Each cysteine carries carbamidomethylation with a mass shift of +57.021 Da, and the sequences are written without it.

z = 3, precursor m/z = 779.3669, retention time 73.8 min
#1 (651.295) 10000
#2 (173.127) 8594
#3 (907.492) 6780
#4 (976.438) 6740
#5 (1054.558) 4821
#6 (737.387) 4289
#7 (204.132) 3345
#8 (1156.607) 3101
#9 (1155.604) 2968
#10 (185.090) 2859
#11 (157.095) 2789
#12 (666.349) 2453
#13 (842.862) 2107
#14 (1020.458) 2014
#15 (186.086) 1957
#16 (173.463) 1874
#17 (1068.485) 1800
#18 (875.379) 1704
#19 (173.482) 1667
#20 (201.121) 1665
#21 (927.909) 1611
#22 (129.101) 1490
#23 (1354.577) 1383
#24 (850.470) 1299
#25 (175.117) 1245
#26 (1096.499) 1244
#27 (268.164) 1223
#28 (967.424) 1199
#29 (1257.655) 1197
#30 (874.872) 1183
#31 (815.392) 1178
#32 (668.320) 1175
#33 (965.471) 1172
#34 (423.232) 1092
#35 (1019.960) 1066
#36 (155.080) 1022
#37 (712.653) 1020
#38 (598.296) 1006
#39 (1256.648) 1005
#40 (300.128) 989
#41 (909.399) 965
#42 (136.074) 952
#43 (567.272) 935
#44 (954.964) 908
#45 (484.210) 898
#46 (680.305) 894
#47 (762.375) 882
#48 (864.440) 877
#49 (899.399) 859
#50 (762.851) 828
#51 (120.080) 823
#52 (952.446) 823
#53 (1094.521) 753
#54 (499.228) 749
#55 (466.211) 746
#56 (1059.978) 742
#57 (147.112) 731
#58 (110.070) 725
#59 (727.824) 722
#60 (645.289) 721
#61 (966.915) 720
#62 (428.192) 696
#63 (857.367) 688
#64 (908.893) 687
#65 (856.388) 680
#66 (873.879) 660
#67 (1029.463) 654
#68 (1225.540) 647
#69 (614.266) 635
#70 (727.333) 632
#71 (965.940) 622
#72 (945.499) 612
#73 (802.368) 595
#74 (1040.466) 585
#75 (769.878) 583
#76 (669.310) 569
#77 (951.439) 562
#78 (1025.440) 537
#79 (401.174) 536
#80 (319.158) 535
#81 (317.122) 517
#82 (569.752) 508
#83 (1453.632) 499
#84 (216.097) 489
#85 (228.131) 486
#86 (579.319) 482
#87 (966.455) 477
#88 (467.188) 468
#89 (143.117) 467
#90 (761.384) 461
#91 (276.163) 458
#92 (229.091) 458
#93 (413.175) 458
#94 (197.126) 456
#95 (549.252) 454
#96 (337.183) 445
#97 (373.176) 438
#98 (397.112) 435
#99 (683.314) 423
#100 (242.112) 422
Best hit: SIPSPGLCAVEEGSHFTTFDGK
Reliability: 99%
Chemical formula: C102H154N26O35S | Share of listed intensity explained: 45% | Backbone bonds with an ion: 18 of 21 | Residues the ladder does not order: S1-I2, G13-S14, T18-F19
Fragment assignments: [(110.070, "immonium H"), (120.080, "immonium F"), (129.101, "y1-18"), (147.112, "y1"), (173.127, "a2"), (201.121, "b2"), (204.132, "y2"), (242.112, "int SPG"), (268.164, "int PGL"), (319.158, "y3"), (428.192, "int PGLC"), (499.228, "int PGLCA"), (567.272, "y5"), (598.296, "int PGLCAV"), (651.295, "y6-17"), (668.320, "y6"), (680.305, "y19(3+)"), (712.653, "y20(3+)"), (727.333, "y13(2+)"), (762.851, "y14(2+)"), (815.392, "y7"), (842.862, "y15(2+)"), (899.399, "y16(2+)"), (927.909, "y17(2+)"), (952.446, "y8"), (967.424, "y18-18(2+)"), (976.438, "y18(2+)"), (1019.960, "y19(2+)"), (1020.458, "y19(2+) isotope"), (1059.978, "y20-17(2+)"), (1068.485, "y20(2+)"), (1096.499, "y10"), (1225.540, "y11"), (1354.577, "y12"), (1453.632, "y13")]
Apparently also in the isolation window: ANNTTFGLASGVFTR (2+, m/z 778.40): y1 175.117, b2 186.086, y2 276.163, b3 300.128, b4 401.174, y3 423.232, y5 579.319, y6 666.349, y7 737.387, y8 850.470, y9 907.492, y10 1054.558, y11 1155.604, y12 1256.648

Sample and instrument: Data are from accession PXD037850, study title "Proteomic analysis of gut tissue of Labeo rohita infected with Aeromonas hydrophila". Species: Labeo rohita. Sample details: material: intestine tissue; treatment: vehicle (PBS injection); time: 48 hours post infection. The proteins had been digested by trypsin. Fragmentation was carried out by HCD, with Orbitrap Fusion as the instrument.